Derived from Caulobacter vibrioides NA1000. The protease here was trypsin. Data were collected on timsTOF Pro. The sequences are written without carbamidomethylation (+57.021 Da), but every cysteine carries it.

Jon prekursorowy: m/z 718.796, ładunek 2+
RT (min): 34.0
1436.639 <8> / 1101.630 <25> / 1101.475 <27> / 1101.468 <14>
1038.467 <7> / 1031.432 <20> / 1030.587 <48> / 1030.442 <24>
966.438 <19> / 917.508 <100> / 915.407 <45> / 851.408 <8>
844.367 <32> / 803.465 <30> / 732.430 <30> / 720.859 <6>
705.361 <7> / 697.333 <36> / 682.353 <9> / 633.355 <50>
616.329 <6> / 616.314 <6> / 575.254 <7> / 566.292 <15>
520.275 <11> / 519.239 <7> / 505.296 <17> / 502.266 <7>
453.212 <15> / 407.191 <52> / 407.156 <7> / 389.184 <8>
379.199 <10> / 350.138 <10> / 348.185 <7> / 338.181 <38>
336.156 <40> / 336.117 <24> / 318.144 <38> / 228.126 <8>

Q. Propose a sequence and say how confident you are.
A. DGYADAM(ox)MLDYR [high]

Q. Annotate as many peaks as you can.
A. 336.117 b3, 338.181 y2, 407.156 b4, 453.212 y3, 566.292 y4, 697.333 y5, 844.367 y6, 851.408 y7-CH4SO, 915.407 y7, 966.438 y8-CH4SO, 1030.442 y8, 1101.468 y9
Probable co-eluting peptide: ATYAINAVQSSLAK (2+, m/z 718.89): 336.156 b3, 407.191 b4, 505.296 y5, 520.275 b5, 633.355 y6, 705.361 b7, 803.465 y8, 917.508 y9, 1030.587 y10, 1101.630 y11